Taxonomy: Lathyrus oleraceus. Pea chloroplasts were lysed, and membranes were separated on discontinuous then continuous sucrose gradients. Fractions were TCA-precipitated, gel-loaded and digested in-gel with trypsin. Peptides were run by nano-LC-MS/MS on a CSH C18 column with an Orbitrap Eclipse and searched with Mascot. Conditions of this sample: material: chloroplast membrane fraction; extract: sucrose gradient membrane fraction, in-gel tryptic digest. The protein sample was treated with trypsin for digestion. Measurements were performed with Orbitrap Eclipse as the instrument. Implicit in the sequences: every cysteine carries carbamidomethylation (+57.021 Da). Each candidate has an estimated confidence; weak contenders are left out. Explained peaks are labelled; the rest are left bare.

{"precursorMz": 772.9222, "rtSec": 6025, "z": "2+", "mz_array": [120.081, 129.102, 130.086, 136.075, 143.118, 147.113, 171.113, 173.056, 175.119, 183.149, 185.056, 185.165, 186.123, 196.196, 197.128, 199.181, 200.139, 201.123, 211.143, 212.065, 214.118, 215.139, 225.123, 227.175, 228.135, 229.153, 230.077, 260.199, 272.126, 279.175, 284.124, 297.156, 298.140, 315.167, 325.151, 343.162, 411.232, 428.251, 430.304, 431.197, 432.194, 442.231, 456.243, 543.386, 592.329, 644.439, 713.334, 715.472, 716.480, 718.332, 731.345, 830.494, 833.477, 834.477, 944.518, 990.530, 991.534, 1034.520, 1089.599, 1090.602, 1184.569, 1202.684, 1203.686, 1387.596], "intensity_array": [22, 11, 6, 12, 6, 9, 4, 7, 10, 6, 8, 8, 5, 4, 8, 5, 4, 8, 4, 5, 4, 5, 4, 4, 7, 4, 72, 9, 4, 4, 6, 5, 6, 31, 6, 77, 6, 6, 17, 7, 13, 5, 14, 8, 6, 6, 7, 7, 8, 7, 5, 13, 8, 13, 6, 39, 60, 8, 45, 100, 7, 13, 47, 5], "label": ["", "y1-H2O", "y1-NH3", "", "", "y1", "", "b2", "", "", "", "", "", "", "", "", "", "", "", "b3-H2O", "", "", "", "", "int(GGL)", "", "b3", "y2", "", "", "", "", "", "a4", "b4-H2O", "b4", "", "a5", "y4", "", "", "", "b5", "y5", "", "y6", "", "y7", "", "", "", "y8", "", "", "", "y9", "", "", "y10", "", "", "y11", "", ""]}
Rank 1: DGGLIVCDATLGLLK
Confidence: almost certain, 99%
Not ruled out: none found
PTMs: only the fixed ones; Formula: C67H117N17O22S; Error: +1.2 ppm; Matched intensity: 46%; Backbone bonds with an ion: 12 of 14; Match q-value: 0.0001; From protein: Strictosidine synthase conserved region domain-containing protein (KIW84_013723, A0A9D5GY75); Species: Pisum sativum; Order not fixed by the main ion series: D1-G2, G12-L13